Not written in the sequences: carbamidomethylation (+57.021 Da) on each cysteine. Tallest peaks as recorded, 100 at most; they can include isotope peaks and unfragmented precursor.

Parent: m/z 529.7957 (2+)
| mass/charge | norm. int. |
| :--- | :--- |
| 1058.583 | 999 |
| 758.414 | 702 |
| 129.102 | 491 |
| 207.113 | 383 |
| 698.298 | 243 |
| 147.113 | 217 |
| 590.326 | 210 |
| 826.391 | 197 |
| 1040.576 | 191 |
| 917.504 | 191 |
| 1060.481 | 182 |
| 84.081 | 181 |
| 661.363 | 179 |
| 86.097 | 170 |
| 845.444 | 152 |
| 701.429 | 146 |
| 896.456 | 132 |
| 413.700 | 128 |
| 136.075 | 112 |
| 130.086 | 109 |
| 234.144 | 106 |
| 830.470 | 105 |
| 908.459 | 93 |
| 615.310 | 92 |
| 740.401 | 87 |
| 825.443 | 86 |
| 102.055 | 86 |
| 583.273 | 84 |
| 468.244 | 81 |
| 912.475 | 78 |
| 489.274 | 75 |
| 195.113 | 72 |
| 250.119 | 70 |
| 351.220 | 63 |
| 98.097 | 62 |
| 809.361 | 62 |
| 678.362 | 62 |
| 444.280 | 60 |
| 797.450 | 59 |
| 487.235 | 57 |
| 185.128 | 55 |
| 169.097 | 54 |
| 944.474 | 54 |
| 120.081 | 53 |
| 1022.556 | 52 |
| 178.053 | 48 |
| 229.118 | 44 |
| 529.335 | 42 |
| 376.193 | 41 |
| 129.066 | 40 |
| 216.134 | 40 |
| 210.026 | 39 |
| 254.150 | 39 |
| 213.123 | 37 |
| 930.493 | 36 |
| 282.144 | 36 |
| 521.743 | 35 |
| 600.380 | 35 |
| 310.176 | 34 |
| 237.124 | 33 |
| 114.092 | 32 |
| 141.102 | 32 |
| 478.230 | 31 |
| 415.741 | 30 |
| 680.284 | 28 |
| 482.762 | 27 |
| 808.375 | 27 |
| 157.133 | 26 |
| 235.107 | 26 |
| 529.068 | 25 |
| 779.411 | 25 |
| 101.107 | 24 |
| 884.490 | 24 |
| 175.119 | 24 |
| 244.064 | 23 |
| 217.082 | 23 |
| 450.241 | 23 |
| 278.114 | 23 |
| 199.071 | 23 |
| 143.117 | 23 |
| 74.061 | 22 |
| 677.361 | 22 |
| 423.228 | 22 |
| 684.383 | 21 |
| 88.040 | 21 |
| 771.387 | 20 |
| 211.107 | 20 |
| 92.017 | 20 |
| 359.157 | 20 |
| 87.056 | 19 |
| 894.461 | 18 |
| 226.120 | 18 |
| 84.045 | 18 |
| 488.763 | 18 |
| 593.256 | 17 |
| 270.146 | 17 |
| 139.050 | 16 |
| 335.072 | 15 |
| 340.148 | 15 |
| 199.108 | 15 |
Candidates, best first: {"(fo)-ISETRPLSK": 0.85}
Calculated monoisotopic mass: 1057.5768 Da
Precursor error: +0.1 ppm
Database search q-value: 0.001
Species: Flavobacterium johnsoniae
Observed mass: 1057.577 Da
Fragment matches: 1058.583 [prec], 129.102 [y1-H2O], 147.113 [y1], 917.504 [y8], 84.081 [imm(K-NH3)], 86.097 [imm(L/I)], 701.429 [y6], 130.086 [y1-NH3], 234.144 [y2], 830.470 [y7], 615.310 [b5], 825.443 [b7], 102.055 [imm(E)], 912.475 [b8], 351.220 [y6++], 444.280 [y4], 797.450 [a7], 229.118 [b2], 216.134 [y2-H2O], 600.380 [y5], 114.092 [a1], 415.741 [y7++], 101.107 [imm(K)], 74.061 [imm(T)], 211.107 [b2-H2O], 894.461 [b8-H2O], 84.045 [imm(E-H2O)], 340.148 [b3-H2O]

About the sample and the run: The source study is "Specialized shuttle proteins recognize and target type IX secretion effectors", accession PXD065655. Derived from Flavobacterium johnsoniae. Sample details: strain: CJ1827 (streptomycin-resistant derivative of ATCC 17061); material: cell lysate; medium: Casitone Yeast Extract (CYE); extract: anti-GFP co-immunoprecipitation after DSSO cross-linking. Proteins were subjected to digestion with trypsin. For these measurements the instrument was Q Exactive Plus. Fragment peaks have been charge-reduced to 1+ wherever their charge could be determined.